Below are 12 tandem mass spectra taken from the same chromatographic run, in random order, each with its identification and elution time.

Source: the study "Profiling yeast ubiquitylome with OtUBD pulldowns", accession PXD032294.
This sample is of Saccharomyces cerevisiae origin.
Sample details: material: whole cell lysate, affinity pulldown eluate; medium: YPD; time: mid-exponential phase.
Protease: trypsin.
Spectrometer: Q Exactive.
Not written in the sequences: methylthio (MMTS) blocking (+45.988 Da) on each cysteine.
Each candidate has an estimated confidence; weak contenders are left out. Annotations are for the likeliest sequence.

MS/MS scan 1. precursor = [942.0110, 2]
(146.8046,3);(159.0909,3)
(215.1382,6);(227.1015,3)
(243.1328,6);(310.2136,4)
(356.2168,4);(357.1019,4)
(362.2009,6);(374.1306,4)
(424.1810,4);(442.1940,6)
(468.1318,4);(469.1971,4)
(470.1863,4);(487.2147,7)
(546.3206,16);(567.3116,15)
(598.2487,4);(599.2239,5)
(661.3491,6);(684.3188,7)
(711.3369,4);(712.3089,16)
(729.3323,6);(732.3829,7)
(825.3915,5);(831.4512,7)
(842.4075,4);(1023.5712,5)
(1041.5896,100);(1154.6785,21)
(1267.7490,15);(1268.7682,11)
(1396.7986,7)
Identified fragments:
215.14  int(LE-CO)
243.13  int(LE)
310.21  int(PIV)
356.22  int(LEL)
357.10  b4-NH3
362.20  y3
374.13  b4
469.20  b5-H2O
470.19  b5-NH3
487.21  b5
546.32  y5
567.31  int(PIVADA)
598.25  b6-H2O
599.22  b6-NH3
661.35  y6
711.34  b7-H2O
712.31  b7-NH3
729.33  b7
732.38  y7
825.39  b8-NH3
831.45  y8
1023.57  y10-H2O
1041.59  y10
1154.68  y11
1267.75  y12
1396.80  y13
Ranked matches:
1. GNSDLELLPIVADAINTK (98%)
Retention time: 161.2 min

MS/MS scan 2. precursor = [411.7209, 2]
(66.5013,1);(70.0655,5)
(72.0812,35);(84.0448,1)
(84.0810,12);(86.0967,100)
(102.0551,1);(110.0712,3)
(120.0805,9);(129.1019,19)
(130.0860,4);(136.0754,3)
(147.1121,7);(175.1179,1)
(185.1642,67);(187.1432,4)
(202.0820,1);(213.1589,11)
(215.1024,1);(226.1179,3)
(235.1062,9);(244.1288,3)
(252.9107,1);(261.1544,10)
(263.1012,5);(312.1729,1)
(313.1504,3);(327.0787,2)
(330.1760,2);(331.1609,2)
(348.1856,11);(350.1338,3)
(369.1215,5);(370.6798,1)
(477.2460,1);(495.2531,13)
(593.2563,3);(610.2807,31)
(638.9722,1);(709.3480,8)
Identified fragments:
72.08  immonium V
84.08  immonium K-NH3
86.10  immonium L/I
120.08  immonium F
129.10  y1-H2O
130.09  y1-NH3
147.11  y1
185.16  a2
202.08  int(SN)
213.16  b2
215.10  int(VD)
235.11  int(FS)
244.13  y2-NH3
261.15  y2
263.10  int(DF)
330.18  y3-H2O
331.16  y3-NH3
348.19  y3
350.13  int(DFS)
477.25  y4-H2O
495.25  y4
593.26  y5-NH3
610.28  y5
709.35  y6
Ranked matches:
1. LVDFSNK (99%)
Retention time: 56.4 min

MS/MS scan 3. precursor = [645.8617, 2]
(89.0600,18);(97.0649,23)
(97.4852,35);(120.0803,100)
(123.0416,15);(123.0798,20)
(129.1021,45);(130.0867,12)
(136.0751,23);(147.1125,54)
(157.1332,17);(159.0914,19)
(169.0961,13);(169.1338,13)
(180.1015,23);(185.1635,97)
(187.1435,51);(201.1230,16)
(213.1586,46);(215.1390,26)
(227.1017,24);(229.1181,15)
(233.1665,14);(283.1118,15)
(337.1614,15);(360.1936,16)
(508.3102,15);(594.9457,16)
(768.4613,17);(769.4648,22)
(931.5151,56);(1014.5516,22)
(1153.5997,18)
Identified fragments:
120.08  immonium F
129.10  y1-H2O
130.09  y1-NH3
136.08  immonium Y
147.11  y1
185.16  a2
187.14  int(LT-CO)
213.16  b2
215.14  int(LT)
360.19  b3
508.31  y4
768.46  y6
931.52  y7
Ranked matches:
1. VLM(+15.99)YFLTLFK (99%)
Retention time: 161.8 min

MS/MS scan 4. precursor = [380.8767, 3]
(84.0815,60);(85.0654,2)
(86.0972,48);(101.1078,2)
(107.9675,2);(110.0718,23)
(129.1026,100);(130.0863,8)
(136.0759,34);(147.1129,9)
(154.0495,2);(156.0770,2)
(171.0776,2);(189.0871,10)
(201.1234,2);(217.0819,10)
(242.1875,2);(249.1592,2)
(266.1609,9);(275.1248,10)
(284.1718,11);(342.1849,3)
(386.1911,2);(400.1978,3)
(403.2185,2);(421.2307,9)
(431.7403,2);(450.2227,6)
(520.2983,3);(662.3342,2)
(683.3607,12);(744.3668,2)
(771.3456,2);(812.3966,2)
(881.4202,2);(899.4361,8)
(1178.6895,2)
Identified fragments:
84.08  immonium K-NH3
86.10  immonium L/I
101.11  immonium K
110.07  immonium H
129.10  y1-H2O
130.09  y1-NH3
136.08  immonium Y
147.11  y1
189.09  int(SE-CO)
217.08  int(SE)
242.19  b2
266.16  y2-H2O
275.12  int(HH)
284.17  y2
342.18  y5^2
400.20  int(YVH)
403.22  y3-H2O
421.23  y3
450.22  y7^2
520.30  y4
683.36  y5
881.42  y7-H2O
899.44  y7
Ranked matches:
1. LKSEYVHHK (99%)
Retention time: 22.0 min

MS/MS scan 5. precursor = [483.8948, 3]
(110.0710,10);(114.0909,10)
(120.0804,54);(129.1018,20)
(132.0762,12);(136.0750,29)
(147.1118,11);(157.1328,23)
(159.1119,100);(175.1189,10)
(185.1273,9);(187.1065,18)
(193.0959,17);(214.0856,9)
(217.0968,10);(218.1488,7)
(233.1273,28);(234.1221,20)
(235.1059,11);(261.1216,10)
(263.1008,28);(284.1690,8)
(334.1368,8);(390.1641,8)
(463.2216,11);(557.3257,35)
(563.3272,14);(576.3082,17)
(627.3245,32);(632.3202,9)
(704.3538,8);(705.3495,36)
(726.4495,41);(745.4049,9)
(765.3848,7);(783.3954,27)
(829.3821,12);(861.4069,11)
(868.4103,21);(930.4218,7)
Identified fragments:
110.07  immonium H
120.08  immonium F
129.10  y1-H2O
147.11  y1
159.11  a2
187.11  b2
284.17  y2
334.14  int(FDA)
563.33  y5-CH4SO
627.32  y5
765.38  y7-CH4SO
829.38  y7
930.42  y8
Ranked matches:
1. SVFDATSDPVM(+15.99)HK (99%)
Retention time: 67.5 min

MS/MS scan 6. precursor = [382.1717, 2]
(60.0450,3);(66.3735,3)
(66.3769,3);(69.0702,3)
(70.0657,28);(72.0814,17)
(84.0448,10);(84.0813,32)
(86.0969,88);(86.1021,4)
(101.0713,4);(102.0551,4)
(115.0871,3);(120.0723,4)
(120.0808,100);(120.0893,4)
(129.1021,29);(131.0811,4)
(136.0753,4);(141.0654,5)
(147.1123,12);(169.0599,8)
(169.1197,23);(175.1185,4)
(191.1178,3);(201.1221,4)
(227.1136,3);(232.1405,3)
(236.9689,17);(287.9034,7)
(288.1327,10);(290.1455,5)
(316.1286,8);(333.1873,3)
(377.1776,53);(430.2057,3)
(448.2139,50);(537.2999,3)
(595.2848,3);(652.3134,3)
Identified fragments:
60.05  immonium S
84.04  a1
101.07  immonium Q
120.08  immonium F
141.07  a2
169.06  b2
288.13  a3
290.15  y2
316.13  b3
377.18  y3
430.21  y4-H2O
448.21  y4
595.28  y5
Ranked matches:
1. (-17.03)-QGFASRD (99%)
Retention time: 46.9 min

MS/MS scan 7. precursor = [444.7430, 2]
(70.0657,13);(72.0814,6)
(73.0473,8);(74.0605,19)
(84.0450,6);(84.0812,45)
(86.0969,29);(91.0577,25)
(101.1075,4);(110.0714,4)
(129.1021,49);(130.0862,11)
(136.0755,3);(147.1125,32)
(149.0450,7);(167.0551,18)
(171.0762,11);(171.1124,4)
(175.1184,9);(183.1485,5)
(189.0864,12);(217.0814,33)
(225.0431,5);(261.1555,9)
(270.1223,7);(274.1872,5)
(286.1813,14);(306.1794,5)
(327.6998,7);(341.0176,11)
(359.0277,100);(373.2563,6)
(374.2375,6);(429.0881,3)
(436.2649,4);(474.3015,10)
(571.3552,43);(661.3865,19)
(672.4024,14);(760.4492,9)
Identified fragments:
70.07  immonium P
72.08  immonium V
74.06  a1
175.12  y1
189.09  a2
217.08  b2
274.19  y2
286.18  y5^2
327.70  y6-H2O^2
373.26  y3
474.30  y4
571.36  y5
672.40  y6
Ranked matches:
1. TDTPTVVR (99%)
Retention time: 42.7 min

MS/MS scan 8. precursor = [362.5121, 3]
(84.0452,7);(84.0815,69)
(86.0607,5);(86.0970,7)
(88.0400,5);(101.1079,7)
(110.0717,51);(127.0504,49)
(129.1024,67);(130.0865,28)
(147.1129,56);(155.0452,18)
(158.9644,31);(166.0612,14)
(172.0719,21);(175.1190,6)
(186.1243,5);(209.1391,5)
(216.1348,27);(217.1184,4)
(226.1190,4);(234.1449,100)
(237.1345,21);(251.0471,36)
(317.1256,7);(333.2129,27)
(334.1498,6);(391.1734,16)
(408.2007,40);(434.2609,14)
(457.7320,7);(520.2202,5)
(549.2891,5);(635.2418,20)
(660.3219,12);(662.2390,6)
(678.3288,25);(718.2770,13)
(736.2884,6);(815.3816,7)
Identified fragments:
84.05  immonium E-H2O
84.08  immonium K-NH3
88.04  immonium D
101.11  immonium K
110.07  immonium H
129.10  y1-H2O
130.09  y1-NH3
147.11  y1
155.05  b2-NH3
172.07  b2
209.14  int(VH-CO)
216.13  y2-H2O
217.12  y2-NH3
234.14  y2
237.13  int(VH)
333.21  y3
391.17  b4-NH3
408.20  b4
434.26  y4
457.73  y8^2
520.22  b5-NH3
549.29  y5
635.24  b6-NH3
660.32  y6-H2O
678.33  y6
736.29  b7-NH3
815.38  y7
Ranked matches:
1. GNVHEDTVSK (99%)
Retention time: 21.7 min

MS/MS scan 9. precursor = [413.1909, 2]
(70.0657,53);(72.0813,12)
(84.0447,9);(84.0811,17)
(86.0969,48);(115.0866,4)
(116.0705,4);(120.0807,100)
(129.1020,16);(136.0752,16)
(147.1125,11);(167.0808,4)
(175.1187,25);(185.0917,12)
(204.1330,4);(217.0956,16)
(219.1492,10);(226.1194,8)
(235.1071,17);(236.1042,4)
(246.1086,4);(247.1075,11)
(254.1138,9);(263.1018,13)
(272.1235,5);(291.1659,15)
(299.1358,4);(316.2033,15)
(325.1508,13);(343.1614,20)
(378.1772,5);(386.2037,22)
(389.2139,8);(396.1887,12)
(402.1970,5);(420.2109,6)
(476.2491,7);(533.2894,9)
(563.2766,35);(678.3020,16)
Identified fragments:
72.08  immonium V
120.08  immonium F
175.12  y1
235.11  a2
263.10  b2
389.21  y3
476.25  y4
563.28  y5
678.30  y6
Ranked matches:
1. FDSSVDR (99%)
Retention time: 36.1 min

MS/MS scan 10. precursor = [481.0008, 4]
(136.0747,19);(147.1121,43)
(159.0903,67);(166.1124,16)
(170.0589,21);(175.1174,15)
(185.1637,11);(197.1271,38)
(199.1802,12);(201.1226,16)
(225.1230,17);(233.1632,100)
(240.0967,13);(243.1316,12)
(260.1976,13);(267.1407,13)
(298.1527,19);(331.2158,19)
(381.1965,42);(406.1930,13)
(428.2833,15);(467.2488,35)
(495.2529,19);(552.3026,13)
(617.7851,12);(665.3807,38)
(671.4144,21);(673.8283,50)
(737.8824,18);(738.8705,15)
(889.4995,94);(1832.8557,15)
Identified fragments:
159.09  immonium W
166.11  y2^2
175.12  y1
225.12  int(LE-H2O)
233.16  a2
243.13  int(LE)
267.14  y4^2
331.22  y2
381.20  y6^2
495.25  y8^2
673.83  y11^2
737.88  y12^2
Ranked matches:
1. FIWKLEDIDIDSDRR (99%)
Retention time: 131.8 min

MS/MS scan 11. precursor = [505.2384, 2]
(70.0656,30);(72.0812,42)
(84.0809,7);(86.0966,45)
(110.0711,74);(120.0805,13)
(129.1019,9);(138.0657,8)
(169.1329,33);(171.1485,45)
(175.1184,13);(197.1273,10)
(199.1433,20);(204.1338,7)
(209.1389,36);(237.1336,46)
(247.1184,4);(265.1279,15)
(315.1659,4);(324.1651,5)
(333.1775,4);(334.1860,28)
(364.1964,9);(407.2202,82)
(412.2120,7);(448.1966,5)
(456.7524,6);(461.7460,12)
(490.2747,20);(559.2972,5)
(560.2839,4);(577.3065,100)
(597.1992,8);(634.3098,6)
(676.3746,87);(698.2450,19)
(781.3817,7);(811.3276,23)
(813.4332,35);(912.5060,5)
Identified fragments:
72.08  immonium V
84.08  immonium K-NH3
86.10  immonium L/I
129.10  y1-H2O
171.15  a2
199.14  b2
204.13  y2
315.17  y3-H2O
333.18  y3
448.20  y4
597.20  y5
698.25  y6
811.33  y7
Ranked matches:
1. VVITCDEGK (99%)
Retention time: 73.9 min

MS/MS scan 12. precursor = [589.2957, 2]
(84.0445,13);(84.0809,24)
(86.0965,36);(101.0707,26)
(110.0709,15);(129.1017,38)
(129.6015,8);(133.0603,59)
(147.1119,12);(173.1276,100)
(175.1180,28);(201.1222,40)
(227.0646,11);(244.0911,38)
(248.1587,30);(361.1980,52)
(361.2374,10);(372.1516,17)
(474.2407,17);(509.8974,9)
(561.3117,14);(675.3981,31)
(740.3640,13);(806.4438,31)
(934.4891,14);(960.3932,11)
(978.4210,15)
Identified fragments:
84.04  immonium Q-NH3
84.08  immonium K-NH3
86.10  immonium L/I
101.07  immonium Q
129.10  y1-H2O
147.11  y1
227.06  b2-NH3
244.09  b2
248.16  y2
361.24  y3
372.15  b3
675.40  y6
806.44  y7
934.49  y8
Ranked matches:
1. DQQMSQVITK (99%)
Retention time: 54.9 min